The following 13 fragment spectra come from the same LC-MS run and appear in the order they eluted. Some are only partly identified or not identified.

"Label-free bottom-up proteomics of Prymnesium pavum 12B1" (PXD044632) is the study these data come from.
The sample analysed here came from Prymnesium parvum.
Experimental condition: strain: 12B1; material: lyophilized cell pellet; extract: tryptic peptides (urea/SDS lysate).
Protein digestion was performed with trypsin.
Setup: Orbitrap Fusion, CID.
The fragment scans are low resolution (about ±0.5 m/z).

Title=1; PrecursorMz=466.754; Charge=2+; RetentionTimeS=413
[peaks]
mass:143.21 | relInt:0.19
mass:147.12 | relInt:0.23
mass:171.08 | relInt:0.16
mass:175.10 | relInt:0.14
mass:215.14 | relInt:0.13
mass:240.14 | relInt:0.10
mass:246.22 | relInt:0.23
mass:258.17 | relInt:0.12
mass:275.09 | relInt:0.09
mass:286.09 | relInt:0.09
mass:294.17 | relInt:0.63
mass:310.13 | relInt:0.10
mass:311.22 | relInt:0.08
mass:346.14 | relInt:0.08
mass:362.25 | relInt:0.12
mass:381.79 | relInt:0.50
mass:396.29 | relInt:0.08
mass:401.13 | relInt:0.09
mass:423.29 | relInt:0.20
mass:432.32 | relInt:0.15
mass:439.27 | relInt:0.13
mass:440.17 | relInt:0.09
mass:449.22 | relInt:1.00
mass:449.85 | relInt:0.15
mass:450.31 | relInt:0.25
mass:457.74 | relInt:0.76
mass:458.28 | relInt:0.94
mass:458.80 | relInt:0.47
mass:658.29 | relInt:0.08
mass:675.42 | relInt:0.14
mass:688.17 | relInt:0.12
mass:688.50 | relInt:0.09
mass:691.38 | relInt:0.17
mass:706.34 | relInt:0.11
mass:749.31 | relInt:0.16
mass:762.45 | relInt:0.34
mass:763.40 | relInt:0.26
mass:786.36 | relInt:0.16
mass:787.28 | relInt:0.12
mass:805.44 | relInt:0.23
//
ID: GLSAEEAKK (good, 85%)
Matched intensity: 32%
Measured neutral mass: 931.493 Da
Assigned peaks: 143.21 -> a2, 147.12 -> y1, 171.08 -> b2, 240.14 -> b3-H2O, 258.17 -> b3, 275.09 -> y2, 346.14 -> y3, 381.79 -> y7++, 457.74 -> p-H2O++, 658.29 -> b7, 675.42 -> y6, 762.45 -> y7, 786.36 -> b8

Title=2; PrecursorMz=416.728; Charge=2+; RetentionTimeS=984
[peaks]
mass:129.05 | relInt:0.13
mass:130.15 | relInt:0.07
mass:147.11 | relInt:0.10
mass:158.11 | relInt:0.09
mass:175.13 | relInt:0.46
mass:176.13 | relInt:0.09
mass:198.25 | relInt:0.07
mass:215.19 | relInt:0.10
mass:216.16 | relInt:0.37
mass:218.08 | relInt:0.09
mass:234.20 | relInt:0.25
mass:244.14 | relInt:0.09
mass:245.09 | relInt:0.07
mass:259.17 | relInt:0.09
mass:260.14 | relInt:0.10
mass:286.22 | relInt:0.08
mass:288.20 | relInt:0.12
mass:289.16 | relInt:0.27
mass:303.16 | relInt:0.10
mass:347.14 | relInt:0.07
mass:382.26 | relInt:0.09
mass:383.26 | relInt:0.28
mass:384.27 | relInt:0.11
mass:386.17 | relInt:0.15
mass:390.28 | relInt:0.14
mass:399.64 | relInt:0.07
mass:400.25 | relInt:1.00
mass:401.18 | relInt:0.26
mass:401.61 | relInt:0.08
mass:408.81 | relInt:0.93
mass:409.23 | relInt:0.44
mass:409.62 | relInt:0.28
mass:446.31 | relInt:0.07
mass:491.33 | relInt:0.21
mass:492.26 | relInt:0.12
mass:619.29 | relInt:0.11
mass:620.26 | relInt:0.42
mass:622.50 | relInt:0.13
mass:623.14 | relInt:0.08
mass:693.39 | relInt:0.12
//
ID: KSSPTNAK (tentative, 50%)
Measured neutral mass: 831.441 Da
Assigned peaks: 129.05 -> y1-H2O, 147.11 -> y1, 198.25 -> b2-H2O, 216.16 -> b2, 218.08 -> y2, 286.22 -> b3-NH3, 303.16 -> b3, 382.26 -> b4-H2O, 383.26 -> b4-NH3, 384.27 -> b4-NH3 M+1, 400.25 -> b4, 401.18 -> b4 M+1

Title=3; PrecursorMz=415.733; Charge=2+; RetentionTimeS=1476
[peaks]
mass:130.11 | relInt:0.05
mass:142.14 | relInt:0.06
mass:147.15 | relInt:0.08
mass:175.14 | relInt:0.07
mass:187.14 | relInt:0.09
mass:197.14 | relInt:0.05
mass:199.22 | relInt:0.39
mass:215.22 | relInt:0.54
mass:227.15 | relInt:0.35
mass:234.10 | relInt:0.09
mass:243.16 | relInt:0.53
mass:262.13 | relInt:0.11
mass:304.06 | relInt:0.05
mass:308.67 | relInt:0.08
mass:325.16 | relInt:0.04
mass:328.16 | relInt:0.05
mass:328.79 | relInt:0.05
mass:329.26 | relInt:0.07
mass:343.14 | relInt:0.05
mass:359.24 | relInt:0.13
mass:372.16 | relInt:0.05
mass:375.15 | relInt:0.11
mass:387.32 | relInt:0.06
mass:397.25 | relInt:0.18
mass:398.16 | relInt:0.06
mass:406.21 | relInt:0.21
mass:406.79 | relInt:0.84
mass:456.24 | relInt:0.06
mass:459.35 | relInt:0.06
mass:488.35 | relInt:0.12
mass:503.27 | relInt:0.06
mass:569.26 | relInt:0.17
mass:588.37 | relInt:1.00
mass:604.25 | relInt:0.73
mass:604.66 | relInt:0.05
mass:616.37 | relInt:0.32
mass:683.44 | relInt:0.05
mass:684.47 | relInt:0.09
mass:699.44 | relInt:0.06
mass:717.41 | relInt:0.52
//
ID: DVLQLDK (fair, 80%)
Measured neutral mass: 829.451 Da
Assigned peaks: 130.11 -> y1-NH3, 147.15 -> y1, 187.14 -> a2, 197.14 -> b2-H2O, 215.22 -> b2, 262.13 -> y2, 308.67 -> y5++, 328.16 -> b3, 375.15 -> y3, 406.79 -> p-H2O++, 456.24 -> b4, 503.27 -> y4, 569.26 -> b5, 616.37 -> y5, 684.47 -> b6

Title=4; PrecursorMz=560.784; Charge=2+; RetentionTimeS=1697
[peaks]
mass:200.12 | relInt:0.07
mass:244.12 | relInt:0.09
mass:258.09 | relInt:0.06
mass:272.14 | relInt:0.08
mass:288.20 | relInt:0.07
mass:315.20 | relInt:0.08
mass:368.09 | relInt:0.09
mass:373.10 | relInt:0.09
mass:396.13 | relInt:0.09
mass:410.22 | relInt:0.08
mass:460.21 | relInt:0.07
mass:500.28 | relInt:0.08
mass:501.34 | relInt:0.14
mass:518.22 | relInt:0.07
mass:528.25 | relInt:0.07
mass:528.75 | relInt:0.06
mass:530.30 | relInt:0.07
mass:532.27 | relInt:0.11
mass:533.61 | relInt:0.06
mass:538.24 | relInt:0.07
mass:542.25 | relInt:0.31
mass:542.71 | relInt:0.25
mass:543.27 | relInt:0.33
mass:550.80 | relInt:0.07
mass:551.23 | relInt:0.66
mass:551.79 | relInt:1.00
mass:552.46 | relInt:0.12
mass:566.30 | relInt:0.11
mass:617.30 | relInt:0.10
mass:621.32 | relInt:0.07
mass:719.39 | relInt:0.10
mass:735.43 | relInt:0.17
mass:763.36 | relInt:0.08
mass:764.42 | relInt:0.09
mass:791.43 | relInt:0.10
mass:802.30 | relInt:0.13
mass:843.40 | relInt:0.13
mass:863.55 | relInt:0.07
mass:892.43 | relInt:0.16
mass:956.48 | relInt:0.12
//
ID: none found
Measured neutral mass: 1119.553 Da

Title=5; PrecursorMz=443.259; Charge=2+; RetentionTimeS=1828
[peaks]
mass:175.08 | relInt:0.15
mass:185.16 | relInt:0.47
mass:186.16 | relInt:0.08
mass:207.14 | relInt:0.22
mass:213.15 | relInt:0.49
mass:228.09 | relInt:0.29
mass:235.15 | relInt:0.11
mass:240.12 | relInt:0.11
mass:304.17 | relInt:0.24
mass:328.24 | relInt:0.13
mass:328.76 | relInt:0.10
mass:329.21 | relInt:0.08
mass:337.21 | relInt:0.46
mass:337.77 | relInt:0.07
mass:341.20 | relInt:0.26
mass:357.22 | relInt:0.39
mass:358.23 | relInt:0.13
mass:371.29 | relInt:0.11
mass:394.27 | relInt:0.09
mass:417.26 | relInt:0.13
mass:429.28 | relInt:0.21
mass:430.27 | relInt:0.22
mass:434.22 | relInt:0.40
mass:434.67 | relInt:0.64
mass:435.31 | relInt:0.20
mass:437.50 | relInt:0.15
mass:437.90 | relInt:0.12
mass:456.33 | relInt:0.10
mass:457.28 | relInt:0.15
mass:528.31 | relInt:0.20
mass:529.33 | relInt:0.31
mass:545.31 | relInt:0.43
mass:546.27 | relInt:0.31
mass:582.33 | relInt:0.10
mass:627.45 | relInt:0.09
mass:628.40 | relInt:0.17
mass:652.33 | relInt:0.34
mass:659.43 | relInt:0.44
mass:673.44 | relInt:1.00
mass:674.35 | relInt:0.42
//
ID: VLQQIER (fair, 80%)
Measured neutral mass: 884.503 Da
Assigned peaks: 175.08 -> y1, 185.16 -> a2, 213.15 -> b2, 304.17 -> y2, 337.21 -> y5++, 341.20 -> b3, 417.26 -> y3, 434.22 -> p-H2O++, 528.31 -> y4-NH3, 545.31 -> y4, 582.33 -> b5, 673.44 -> y5, 674.35 -> y5 M+1

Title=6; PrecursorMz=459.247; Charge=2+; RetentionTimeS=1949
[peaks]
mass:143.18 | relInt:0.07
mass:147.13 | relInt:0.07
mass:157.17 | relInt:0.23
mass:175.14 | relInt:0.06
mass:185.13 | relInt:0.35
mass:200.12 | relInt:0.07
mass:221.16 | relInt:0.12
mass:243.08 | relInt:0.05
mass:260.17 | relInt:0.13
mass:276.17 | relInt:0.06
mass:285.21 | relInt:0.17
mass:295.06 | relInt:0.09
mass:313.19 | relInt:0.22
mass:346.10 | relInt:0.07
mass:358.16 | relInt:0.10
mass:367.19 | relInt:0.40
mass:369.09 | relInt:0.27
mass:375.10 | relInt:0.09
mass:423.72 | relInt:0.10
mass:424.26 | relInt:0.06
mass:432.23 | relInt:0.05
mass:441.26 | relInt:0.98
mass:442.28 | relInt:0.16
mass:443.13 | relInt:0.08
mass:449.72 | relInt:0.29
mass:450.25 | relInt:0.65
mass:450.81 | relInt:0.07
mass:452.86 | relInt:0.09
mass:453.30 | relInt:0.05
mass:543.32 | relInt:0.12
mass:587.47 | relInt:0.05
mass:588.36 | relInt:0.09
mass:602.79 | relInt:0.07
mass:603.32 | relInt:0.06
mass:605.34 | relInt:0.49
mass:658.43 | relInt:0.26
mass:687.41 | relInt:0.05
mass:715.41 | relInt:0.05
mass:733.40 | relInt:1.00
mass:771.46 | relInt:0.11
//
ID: ALQSELEK (fair, 80%)
Measured neutral mass: 916.479 Da
Assigned peaks: 147.13 -> y1, 157.17 -> a2, 185.13 -> b2, 276.17 -> y2, 285.21 -> a3, 313.19 -> b3, 367.19 -> y6++, 423.72 -> y7++, 450.25 -> p-H2O++, 587.47 -> y5-H2O, 588.36 -> y5-NH3, 605.34 -> y5, 715.41 -> y6-H2O, 733.40 -> y6, 771.46 -> b7

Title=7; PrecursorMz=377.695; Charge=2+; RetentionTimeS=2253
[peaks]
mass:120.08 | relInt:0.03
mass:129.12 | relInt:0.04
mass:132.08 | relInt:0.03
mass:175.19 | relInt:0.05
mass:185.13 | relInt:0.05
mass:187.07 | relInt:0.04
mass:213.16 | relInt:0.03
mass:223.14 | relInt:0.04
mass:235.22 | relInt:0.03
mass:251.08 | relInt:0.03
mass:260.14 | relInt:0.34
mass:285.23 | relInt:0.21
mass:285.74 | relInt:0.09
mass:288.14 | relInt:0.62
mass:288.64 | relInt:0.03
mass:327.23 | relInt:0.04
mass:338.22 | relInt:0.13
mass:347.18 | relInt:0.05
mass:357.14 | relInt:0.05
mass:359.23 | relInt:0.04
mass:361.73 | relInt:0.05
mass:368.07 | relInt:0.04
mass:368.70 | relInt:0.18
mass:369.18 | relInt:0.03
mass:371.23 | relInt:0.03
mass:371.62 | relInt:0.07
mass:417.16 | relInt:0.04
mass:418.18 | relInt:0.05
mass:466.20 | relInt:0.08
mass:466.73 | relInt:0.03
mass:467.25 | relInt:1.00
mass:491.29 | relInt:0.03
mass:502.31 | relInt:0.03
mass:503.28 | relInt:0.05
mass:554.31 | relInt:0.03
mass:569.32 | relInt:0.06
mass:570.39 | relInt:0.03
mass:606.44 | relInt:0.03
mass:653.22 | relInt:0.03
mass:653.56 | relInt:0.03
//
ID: not identified
Measured neutral mass: 753.375 Da

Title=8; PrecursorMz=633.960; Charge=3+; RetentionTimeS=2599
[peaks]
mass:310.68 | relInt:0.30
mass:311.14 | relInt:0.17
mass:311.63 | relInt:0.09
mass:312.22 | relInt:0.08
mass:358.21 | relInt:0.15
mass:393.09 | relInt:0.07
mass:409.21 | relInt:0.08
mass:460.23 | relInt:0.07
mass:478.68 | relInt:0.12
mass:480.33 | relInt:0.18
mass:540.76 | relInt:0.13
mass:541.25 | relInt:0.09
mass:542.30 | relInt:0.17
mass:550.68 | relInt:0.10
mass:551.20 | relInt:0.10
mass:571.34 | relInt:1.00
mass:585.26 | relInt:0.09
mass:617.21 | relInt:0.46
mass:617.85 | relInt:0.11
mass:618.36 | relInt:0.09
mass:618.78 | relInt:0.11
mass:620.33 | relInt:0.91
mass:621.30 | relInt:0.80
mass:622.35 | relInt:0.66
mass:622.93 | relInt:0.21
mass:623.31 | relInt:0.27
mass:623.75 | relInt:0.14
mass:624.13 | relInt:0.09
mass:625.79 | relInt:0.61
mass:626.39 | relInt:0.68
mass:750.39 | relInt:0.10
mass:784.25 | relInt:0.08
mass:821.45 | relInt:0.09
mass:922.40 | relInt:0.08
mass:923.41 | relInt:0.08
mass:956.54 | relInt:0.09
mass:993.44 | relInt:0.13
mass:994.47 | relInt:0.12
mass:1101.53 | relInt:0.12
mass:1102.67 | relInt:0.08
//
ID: no peptide assigned
Measured neutral mass: 1898.858 Da

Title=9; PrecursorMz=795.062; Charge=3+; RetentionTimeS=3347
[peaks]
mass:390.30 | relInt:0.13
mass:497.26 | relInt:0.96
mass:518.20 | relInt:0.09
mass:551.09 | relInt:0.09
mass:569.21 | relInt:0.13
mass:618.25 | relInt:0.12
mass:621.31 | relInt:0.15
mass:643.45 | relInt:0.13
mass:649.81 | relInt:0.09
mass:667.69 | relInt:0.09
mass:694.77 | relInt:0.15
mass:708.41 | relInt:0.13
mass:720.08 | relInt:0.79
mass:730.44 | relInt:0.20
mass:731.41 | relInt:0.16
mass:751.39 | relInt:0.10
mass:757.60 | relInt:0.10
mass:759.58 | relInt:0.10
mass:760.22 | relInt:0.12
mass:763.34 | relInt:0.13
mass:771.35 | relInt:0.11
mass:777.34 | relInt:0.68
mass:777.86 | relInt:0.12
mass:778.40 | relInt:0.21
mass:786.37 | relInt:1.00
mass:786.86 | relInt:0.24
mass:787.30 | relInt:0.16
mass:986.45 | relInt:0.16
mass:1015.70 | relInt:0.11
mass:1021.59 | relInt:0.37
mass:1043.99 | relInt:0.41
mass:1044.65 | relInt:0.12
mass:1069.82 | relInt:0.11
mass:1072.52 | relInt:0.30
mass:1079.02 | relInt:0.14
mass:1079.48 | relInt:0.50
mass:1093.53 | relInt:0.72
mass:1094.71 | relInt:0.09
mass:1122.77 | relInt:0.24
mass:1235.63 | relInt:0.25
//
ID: none found
Measured neutral mass: 2382.164 Da

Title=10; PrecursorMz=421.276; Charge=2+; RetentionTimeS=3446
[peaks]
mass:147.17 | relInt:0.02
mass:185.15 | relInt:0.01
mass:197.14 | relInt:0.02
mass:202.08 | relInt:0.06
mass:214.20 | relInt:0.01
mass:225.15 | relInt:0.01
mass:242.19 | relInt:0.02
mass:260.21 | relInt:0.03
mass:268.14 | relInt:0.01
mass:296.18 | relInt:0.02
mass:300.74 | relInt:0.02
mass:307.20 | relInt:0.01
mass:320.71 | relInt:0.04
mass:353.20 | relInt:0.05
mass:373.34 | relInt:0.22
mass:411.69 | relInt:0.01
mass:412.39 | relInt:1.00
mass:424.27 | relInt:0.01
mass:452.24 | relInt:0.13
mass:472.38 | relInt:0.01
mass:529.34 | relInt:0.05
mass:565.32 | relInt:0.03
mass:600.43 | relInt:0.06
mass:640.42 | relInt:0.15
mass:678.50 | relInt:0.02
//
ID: QLAGVILK (firm, 98%)
Matched intensity: 82%
Measured neutral mass: 840.537 Da
Assigned peaks: 147.17 -> y1, 214.20 -> a2, 225.15 -> b2-NH3, 260.21 -> y2, 296.18 -> b3-NH3, 300.74 -> y6++, 353.20 -> b4-NH3, 373.34 -> y3, 412.39 -> p-H2O++, 452.24 -> b5-NH3, 529.34 -> y5, 565.32 -> b6-NH3, 600.43 -> y6, 678.50 -> b7-NH3

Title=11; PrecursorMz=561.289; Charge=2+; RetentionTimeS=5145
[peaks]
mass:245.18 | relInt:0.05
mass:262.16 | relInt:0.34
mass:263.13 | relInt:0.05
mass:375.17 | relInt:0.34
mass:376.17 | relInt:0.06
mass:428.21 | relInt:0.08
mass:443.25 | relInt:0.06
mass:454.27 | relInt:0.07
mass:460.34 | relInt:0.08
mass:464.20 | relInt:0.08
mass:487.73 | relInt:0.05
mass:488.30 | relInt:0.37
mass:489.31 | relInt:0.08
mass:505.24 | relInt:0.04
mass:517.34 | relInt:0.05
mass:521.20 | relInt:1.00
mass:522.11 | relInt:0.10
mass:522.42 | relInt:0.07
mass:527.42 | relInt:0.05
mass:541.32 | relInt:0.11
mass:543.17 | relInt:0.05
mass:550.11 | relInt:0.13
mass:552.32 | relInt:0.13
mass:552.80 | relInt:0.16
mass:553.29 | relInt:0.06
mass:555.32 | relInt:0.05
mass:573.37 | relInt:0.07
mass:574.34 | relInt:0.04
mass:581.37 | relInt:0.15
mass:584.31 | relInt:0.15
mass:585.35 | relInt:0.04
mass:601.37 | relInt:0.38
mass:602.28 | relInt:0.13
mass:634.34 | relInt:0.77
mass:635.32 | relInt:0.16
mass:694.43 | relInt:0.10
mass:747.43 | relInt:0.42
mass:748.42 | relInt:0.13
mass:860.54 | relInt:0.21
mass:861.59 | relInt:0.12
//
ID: no peptide assigned
Measured neutral mass: 1120.563 Da

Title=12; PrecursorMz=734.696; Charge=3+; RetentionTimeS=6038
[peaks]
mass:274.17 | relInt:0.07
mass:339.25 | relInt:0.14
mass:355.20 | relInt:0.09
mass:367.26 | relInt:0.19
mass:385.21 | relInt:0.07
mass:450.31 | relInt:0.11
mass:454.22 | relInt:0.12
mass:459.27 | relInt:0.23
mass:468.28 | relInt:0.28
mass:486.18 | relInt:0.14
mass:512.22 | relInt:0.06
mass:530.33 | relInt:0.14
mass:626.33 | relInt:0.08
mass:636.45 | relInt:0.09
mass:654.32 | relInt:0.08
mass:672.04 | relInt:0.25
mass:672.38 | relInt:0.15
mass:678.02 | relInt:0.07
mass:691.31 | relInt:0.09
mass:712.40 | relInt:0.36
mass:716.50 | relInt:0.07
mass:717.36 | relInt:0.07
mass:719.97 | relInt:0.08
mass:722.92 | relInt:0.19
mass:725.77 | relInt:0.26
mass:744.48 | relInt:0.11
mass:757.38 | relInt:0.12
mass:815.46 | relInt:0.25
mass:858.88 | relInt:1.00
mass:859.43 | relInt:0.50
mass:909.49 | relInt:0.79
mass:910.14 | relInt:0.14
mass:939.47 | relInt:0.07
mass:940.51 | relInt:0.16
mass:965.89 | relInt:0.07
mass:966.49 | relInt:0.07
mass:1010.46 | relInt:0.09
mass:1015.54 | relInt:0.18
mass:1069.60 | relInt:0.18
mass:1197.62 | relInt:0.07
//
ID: LGTITPGEGDYDLTAWSHLR (good, 90%)
Matched intensity: 36%
Measured neutral mass: 2201.066 Da
Assigned peaks: 367.26 -> b4-H2O, 468.28 -> b5-H2O, 486.18 -> b5, 512.22 -> y4, 678.02 -> y18+++, 858.88 -> y15++, 909.49 -> y16++, 965.89 -> y17++

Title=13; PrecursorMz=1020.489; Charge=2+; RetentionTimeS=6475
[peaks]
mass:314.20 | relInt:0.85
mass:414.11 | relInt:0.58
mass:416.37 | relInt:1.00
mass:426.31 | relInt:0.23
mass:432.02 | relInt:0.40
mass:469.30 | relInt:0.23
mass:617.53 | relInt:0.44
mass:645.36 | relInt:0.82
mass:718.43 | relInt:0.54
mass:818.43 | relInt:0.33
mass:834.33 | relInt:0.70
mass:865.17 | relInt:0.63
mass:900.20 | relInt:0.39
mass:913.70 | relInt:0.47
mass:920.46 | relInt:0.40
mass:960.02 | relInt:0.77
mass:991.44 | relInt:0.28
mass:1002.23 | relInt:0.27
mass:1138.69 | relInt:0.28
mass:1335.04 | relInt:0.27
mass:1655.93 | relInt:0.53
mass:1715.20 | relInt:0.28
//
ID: not identified
Measured neutral mass: 2038.963 Da